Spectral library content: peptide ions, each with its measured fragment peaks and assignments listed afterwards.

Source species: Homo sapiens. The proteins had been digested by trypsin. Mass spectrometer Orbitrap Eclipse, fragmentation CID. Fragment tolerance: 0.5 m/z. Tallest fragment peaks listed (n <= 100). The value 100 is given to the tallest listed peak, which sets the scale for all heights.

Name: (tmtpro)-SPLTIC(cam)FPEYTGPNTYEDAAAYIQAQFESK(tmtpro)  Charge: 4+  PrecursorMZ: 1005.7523
390.2 6;
443.4 7;
451.3 16 <y1+>;
491.1 6;
517.0 19;
538.4 18 <y2+>;
562.4 7;
667.4 16 <y3+>;
675.2 8;
676.0 11;
703.4 12 <b4+>;
757.1 27;
758.0 8;
798.5 13 <b5-H2O+>;
799.5 7 <b5-H2O+ isotope>;
807.7 43 <b11++>;
808.5 11;
814.4 20 <y4+>;
815.5 9 <y4+ isotope>;
816.5 23 <b5+>;
817.5 12 <b5+ isotope>;
826.8 14;
827.6 21;
835.8 7;
862.9 8;
941.0 7;
942.6 11 <y5+>;
944.7 7;
951.7 10;
961.3 11;
966.7 22;
967.7 18;
970.1 7;
973.6 6;
974.6 8;
975.8 8;
976.6 21 <b6+>;
977.6 17 <b6+ isotope>;
979.2 11;
987.8 6;
1020.4 7;
1021.3 7;
1033.1 7;
1037.5 6;
1066.4 10;
1067.7 9;
1070.5 6;
1072.9 6;
1083.0 9;
1088.7 11;
1092.7 7;
1093.6 7;
1104.1 7;
1112.8 14;
1113.8 7;
1116.7 8;
1118.9 9;
1122.8 6;
1123.6 60 <b7+>;
1124.6 47 <b7+ isotope>;
1125.7 13;
1126.9 8;
1128.0 23;
1141.6 13 <y7+>;
1150.1 12;
1151.8 9;
1158.0 8;
1166.9 12;
1175.8 72 <y18++>;
1176.6 17;
1177.2 19;
1178.2 7;
1181.0 8;
1187.3 7;
1189.3 8;
1191.0 8;
1191.9 6;
1196.9 13;
1204.4 100 <y19++>;
1205.2 52;
1206.1 8;
1214.6 11;
1220.9 9;
1221.7 22;
1222.5 7;
1240.9 7;
1245.8 9 <y20-H2O++>;
1250.4 7;
1254.8 71 <y8+ or y20++>;
1255.7 42;
1278.4 7;
1293.5 7;
1302.4 7 <b21++>;
1305.1 12;
1336.3 10 <y21++>;
1383.9 6 <b22++>;
1441.1 10;
1449.7 64;
1450.7 12;
1523.3 7
Certainty: very strong, 99%

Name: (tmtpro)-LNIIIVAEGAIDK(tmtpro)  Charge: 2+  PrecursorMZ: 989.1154
418.3 20 <b1+>;
451.3 73 <y1+>;
452.3 12 <y1+ isotope>;
532.3 28 <b2+>;
564.3 14;
566.3 33 <y2+>;
617.4 19 <a3+>;
645.4 59 <b3+>;
646.3 21 <b3+ isotope>;
679.4 28 <y3+>;
704.5 10;
726.1 19;
750.4 20 <y4+>;
758.5 92 <b4+>;
759.5 20 <b4+ isotope>;
760.6 15;
775.1 11;
798.4 10;
807.4 70 <y5+>;
808.5 29 <y5+ isotope>;
810.7 22;
811.4 11;
824.5 11;
854.5 21 <b5-NH3+>;
858.3 18;
871.5 100 <b5+>;
872.6 29 <b5+ isotope>;
874.7 17;
880.6 14;
883.4 12;
907.3 16;
908.3 11;
913.3 11;
916.4 14;
918.4 14;
925.3 10;
929.8 15;
932.6 12;
936.4 41 <y6+>;
937.6 14 <y6+ isotope>;
944.7 10;
945.4 12;
951.2 14;
952.1 11;
953.1 19;
953.8 16;
956.5 33;
959.9 13;
961.6 13;
962.5 13;
963.4 13;
965.7 11;
967.8 20;
968.7 12;
970.6 75 <b6+>;
971.5 47 <b6+ isotope>;
972.6 20;
973.9 18;
1007.5 67 <y7+>;
1008.4 24 <y7+ isotope>;
1032.2 13;
1041.6 47 <b7+>;
1042.6 15 <b7+ isotope>;
1076.4 11;
1092.7 11;
1099.5 11;
1106.5 65 <y8+>;
1107.5 29 <y8+ isotope>;
1109.4 13;
1119.0 13;
1122.5 10;
1138.5 15;
1143.9 14;
1167.9 24;
1170.7 63 <b8+>;
1171.6 13 <b8+ isotope>;
1186.6 11;
1200.5 11;
1201.5 11;
1219.6 75 <y9+>;
1220.7 20 <y9+ isotope>;
1227.6 35 <b9+>;
1243.5 20;
1257.7 17;
1298.7 27 <b10+>;
1299.8 19 <b10+ isotope>;
1332.7 45 <y10+>;
1333.7 22 <y10+ isotope>;
1411.8 23 <b11+>;
1412.8 14 <b11+ isotope>;
1445.8 13 <y11+>;
1526.8 44 <b12+>;
1527.8 26 <b12+ isotope>;
1559.8 29 <y12+>;
1817.0 17;
1818.0 17;
1820.0 18;
1821.0 18;
1822.0 24;
1822.9 26
Certainty: very strong, 99%

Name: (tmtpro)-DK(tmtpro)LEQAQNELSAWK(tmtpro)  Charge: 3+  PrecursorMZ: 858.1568
451.3 45 <y1+>;
452.3 13 <y1+ isotope>;
508.6 13;
544.5 22;
547.5 15;
594.0 12;
611.8 12 <b5++>;
615.4 24;
637.4 53 <y2+>;
638.4 13 <y2+ isotope>;
647.2 20;
655.7 26;
677.3 13;
696.5 32;
708.4 30 <y3+>;
711.5 38 <b7++>;
737.0 33;
752.5 72;
768.5 39 <b8++>;
777.6 35;
784.7 11;
795.4 53 <y4+>;
796.4 16 <y4+ isotope>;
803.5 11;
812.4 15;
815.0 15;
818.1 54;
819.2 12;
820.2 14;
823.1 81;
824.1 21;
826.1 13;
827.9 12;
831.3 16;
832.3 13;
833.1 73 <b9++>;
834.2 11;
837.1 21;
838.1 14;
840.4 19;
849.1 15;
874.8 40;
881.1 15;
889.4 46 <b10++>;
890.1 22;
903.3 39;
908.5 21 <y5+>;
909.6 13 <y5+ isotope>;
923.7 31;
924.6 13;
926.9 19;
928.2 34;
932.9 31 <b11++>;
933.5 24;
941.2 17;
950.2 58;
951.2 11;
959.4 45;
960.1 36;
965.2 11;
967.8 33;
968.6 51 <b12++>;
970.6 11;
980.6 17;
985.1 12;
989.8 100;
993.8 12;
994.5 12;
1014.6 42;
1032.2 35;
1033.0 21;
1036.4 11;
1037.6 11 <y6+>;
1039.5 11;
1060.6 19;
1061.5 20 <b13++>;
1062.1 13;
1077.2 22 <y13++>;
1090.2 14;
1091.3 16;
1092.4 15;
1094.6 18 <b4+>;
1128.2 14;
1134.6 13;
1151.6 14 <y7+>;
1169.7 11;
1172.1 16;
1199.9 13;
1200.7 13;
1206.0 11;
1206.8 35;
1207.8 36;
1208.8 56;
1209.7 56;
1554.7 15;
1555.7 11;
1557.7 17;
1558.7 11;
1559.8 20;
1560.8 23
Certainty: very strong, 99%

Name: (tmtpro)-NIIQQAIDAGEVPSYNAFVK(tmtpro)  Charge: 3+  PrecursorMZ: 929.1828
373.1 3;
451.3 19 <y1+>;
452.3 4 <y1+ isotope>;
472.1 2;
486.8 23 <b6++>;
487.8 2;
532.3 4;
533.3 2;
542.6 2;
543.4 25 <b7++>;
544.4 3;
550.3 12 <y2+>;
551.3 3 <y2+ isotope>;
601.0 14 <b8++>;
601.8 2;
606.5 3;
615.4 50 <y8++>;
616.4 4;
627.5 2;
635.5 9;
636.5 53 <b9++>;
637.4 5;
645.4 8 <b3+>;
646.4 3 <b3+ isotope>;
656.4 2;
665.0 41 <b10++>;
665.9 6;
680.3 5;
681.2 2;
697.5 11 <y3+>;
698.4 5 <y3+ isotope>;
715.6 2;
720.5 4;
729.6 62 <y10++ or b11++>;
730.4 6;
757.9 3 <y11++>;
762.2 3;
765.1 2;
768.4 5 <y4+>;
769.7 4;
770.5 3;
773.4 6 <b4+>;
779.0 75 <b12++>;
780.0 16;
781.2 3;
793.7 2;
813.3 3;
863.6 6;
868.1 5;
882.5 10 <y5+>;
883.5 5;
891.9 6;
893.1 2;
896.4 2;
899.5 2;
901.5 5 <b5+>;
903.5 2;
911.6 4;
912.5 3;
972.5 6 <b6+>;
973.6 4 <b6+ isotope>;
1009.2 2;
1045.2 23 <b17++>;
1046.1 7;
1061.0 2;
1064.4 2;
1067.0 3;
1067.8 2;
1080.2 3;
1085.6 15 <b7+>;
1086.6 9 <b7+ isotope>;
1087.6 3;
1119.2 4;
1123.3 2;
1132.5 2 <y7+>;
1151.0 3;
1157.0 4;
1168.2 7 <b19++>;
1169.0 3;
1188.7 2;
1195.2 2;
1200.5 6;
1201.6 4;
1211.6 2 <y8-H2O+>;
1212.6 4 <y8-NH3+>;
1228.6 3;
1229.6 100 <y8+>;
1230.6 65 <y8+ isotope>;
1231.6 16;
1232.6 3;
1271.5 6;
1272.6 4;
1328.6 6;
1329.7 5;
1330.6 2;
1457.7 6;
1458.7 6;
1556.7 30 <b12+>;
1557.7 19 <b12+ isotope>;
1558.7 6
Certainty: very strong, 99%